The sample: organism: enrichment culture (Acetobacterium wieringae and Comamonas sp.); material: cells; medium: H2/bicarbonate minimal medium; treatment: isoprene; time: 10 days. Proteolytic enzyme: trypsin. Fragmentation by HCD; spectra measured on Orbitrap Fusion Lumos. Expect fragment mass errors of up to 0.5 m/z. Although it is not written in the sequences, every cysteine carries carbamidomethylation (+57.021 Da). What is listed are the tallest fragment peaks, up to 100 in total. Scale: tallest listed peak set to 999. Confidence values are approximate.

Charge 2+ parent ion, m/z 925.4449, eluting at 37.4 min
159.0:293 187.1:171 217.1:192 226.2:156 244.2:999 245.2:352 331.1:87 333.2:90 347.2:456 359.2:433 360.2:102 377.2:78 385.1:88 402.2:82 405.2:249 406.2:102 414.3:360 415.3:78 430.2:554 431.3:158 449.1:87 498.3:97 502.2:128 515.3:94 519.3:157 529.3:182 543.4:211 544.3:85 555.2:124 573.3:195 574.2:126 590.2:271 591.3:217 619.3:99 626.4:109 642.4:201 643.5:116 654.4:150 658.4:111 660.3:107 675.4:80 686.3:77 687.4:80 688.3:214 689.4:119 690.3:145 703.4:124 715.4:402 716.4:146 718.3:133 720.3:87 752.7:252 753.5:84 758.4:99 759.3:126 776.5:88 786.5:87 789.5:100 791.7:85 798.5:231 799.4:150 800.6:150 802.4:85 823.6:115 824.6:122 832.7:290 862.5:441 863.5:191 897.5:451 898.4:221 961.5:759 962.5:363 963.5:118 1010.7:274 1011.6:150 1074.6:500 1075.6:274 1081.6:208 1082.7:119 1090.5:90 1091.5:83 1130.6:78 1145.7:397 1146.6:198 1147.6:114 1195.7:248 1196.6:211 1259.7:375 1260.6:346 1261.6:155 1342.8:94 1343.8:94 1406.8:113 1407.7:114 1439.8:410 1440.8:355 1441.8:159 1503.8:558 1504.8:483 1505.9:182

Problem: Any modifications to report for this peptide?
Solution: Yes. Present: oxidation on M10.

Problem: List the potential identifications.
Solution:
1) SVCPFNAIVM[+15.9949]GEDGLPK 99%

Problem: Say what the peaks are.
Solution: 244.2 y_2 +PK, 414.3 y_4 +GL, 529.3 y_5 +D, 658.4 y_6 +E, 715.4 y_7 +G, 862.5 y_8 +M[+15.9949], 961.5 y_9 +V, 1074.6 y_10 +I, 1145.7 y_11 +A, 1259.7 y_12 +N, 1406.8 y_13 +F, 1503.8 y_14 +P, 832.7 y_15++ +C, 187.1 b_2 +SV, 347.2 b_3 +C, 591.3 b_5 +PF, 776.5 b_7 +NA, 226.2 y_2-H2O, 573.3 b_5-H2O, 687.4 b_6-H2O, 688.3 b_6-NH3, 758.4 b_7-H2O, 759.3 b_7-NH3, 415.3 y_4 isotope, 689.4 b_6-NH3 isotope, 716.4 y_7 isotope, 863.5 y_8 isotope, 962.5 y_9 isotope, 1075.6 y_10 isotope, 1146.6 y_11 isotope, 1260.6 y_12 isotope, 1407.7 y_13 isotope, 1504.8 y_14 isotope

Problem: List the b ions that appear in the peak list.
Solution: b2, b3, b5 and b7.

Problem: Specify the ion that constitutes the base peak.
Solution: m/z 244.2 is assigned as y_2, that is, the last 2 residues (PK), charge 1+.

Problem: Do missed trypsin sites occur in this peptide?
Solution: None were missed.

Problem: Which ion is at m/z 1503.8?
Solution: It is y_14 at m/z 1503.8: the last 14 residues (PFNAIVMGEDGLPK), charge 1+.